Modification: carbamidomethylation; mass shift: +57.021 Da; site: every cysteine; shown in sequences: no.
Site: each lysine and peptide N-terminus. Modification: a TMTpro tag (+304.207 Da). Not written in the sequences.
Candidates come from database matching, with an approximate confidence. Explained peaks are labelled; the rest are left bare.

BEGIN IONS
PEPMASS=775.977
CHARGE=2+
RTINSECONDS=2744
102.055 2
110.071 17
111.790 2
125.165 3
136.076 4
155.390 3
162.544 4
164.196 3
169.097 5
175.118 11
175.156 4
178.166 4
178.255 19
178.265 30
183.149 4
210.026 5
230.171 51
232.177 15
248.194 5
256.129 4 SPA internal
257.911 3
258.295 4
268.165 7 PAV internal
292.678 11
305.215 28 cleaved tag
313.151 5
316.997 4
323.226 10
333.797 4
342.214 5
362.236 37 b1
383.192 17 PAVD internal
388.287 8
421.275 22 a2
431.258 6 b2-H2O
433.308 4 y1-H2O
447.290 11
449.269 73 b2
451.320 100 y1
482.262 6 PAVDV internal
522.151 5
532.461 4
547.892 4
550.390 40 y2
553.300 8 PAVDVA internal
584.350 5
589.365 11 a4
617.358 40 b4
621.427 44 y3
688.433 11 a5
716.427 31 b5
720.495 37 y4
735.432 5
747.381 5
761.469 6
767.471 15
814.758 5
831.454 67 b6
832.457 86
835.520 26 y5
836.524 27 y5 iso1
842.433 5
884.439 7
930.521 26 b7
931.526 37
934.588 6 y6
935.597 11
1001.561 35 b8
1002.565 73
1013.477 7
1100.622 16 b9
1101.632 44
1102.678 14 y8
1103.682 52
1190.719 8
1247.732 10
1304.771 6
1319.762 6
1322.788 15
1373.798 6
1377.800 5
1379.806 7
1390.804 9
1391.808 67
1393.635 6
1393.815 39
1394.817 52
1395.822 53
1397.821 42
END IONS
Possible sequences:
  GSPAVDVAVK: 99%
Mods: only the fixed ones; Monoisotopic mass: 1549.9325 Da; Explained intensity: 44%; Backbone bonds with an ion: 8 of 9; Protein: Transthyretin (Ttr, P07309); Location: 42-51; Neutral mass: 1549.939 Da

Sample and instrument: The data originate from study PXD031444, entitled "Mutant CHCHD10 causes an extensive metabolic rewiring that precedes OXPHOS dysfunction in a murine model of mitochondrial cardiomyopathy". Taxon: Mus musculus. The sample: material: heart. The peptides come from proteins digested with trypsin. These are HCD spectra acquired on Orbitrap Fusion Lumos.